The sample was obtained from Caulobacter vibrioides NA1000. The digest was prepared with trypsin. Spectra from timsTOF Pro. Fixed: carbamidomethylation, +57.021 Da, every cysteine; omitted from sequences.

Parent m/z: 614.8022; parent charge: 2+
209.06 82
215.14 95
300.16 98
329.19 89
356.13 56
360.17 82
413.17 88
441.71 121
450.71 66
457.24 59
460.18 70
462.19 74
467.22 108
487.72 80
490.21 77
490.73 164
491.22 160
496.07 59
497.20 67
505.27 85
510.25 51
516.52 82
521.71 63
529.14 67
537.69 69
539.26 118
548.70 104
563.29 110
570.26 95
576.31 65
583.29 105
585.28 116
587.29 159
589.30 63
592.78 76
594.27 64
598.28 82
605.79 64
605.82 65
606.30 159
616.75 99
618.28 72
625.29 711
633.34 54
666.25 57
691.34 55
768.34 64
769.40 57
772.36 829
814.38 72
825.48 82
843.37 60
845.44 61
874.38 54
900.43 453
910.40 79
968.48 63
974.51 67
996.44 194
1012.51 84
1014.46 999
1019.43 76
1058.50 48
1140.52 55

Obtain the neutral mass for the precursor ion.
Using (m/z − 1.00728) × 2, the mass is 1227.590 Da.

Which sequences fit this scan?
1. TLNQFSAEYR	near certain, 99%

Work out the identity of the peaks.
[(215.14, "b2"), (329.19, "b3"), (441.71, "y7-H2O++"), (450.71, "y7++"), (457.24, "b4"), (467.22, "y3"), (605.79, "parent-H2O++"), (625.29, "y5"), (691.34, "b6"), (772.36, "y6"), (874.38, "b8-NH3"), (900.43, "y7"), (1014.46, "y8")]

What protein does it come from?
TonB-dependent receptor (CCNA_00210, A0A0H3C4Q2), residues 463 to 472.

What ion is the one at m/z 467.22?
The peak at m/z 467.22 is assigned to y3, which represents the last 3 residues (EYR), charge 1+.

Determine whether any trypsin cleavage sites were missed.
None were missed.